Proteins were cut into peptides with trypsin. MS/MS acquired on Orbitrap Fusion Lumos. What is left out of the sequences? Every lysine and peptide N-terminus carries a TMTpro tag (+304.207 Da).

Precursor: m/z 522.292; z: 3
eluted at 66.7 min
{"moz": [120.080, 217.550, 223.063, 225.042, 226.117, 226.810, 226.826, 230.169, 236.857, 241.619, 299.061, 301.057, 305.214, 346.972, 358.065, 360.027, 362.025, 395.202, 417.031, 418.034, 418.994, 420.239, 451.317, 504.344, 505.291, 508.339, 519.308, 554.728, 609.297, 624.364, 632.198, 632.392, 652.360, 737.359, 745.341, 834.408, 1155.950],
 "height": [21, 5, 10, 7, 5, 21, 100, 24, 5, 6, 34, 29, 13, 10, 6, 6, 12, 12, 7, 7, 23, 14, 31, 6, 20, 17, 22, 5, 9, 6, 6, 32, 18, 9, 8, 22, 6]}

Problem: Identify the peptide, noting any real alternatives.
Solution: DVLVPQVDGYR 0.99

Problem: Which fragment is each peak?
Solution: 632.392 (b3), 519.308 (b2), 834.408 (y7), 420.239 (b1), 305.214 (intact tag), 395.202 (y3), 609.297 (y5), 737.359 (y6)

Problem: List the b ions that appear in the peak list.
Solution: b1, b2 and b3.

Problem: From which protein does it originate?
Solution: Lycopene cyclase (Bd1730, Q6MMA6), residues 178 to 188.